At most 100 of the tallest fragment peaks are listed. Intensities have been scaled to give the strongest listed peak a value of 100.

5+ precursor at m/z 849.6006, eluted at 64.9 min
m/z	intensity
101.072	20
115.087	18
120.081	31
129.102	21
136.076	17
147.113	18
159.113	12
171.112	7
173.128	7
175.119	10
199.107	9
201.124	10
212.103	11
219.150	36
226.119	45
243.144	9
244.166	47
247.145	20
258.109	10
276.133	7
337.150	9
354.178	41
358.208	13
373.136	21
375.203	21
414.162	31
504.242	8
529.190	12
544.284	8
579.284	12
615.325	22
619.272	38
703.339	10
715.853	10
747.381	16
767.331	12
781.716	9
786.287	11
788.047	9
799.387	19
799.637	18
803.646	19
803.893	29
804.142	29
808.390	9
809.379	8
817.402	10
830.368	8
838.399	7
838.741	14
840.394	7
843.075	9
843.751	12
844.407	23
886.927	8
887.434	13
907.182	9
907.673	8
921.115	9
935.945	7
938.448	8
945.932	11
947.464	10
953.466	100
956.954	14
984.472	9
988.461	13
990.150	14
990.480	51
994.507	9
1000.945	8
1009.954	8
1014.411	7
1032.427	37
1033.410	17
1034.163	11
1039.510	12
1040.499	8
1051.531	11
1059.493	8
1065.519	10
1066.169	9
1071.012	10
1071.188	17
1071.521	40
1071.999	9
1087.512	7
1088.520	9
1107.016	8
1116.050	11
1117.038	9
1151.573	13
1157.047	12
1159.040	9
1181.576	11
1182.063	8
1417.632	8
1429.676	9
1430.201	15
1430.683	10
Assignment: VFQEDPNSDPQQPTFSLTAHLHQAHSQDVNC(cam)VAWNPK with an M+1 precursor (0.90)
Elemental formula: C185H272N54O60S | Calculated monoisotopic mass: 4241.9614 Da | Cleavages seen: 19 of 36 | From protein: Probable cytosolic iron-sulfur protein assembly protein CIAO1 (CIAO1, O76071) | Position in protein: 278-314 | Residues the ladder does not order: V1-F2, P6-N7, S8-D9, P10-Q12, S16-L17, T18-A19, H20-L21, H22-V29, N30-V32
Peak identities: 101.072 imm. Q, 120.081 imm. F, 129.102 y1-H2O, 147.113 y1, 219.150 a2, 244.166 y2, 247.145 b2, 354.178 internal-PQQ, 358.208 y3, 373.136 internal-QED, 375.203 b3, 414.162 internal-DPNS, 504.242 b4, 544.284 y4, 615.325 y5, 619.272 b5, 830.368 b7, 838.399 y22+++, 838.741 y22+++ M+1, 887.434 y23+++, 921.115 y24+++, 945.932 y16++, 953.466 y25+++, 988.461 y8, 1014.411 b9-H2O, 1032.427 b9, 1071.012 y18++, 1071.188 y28+++, 1071.521 y28+++ M+1, 1157.047 y20++, 1429.676 y25++

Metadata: The sample material stems from Homo sapiens. The sample: material: bladder tissue; method: LC-MS/MS, Q Exactive HF. The peptides come from proteins digested with trypsin. The method of fragmentation was HCD.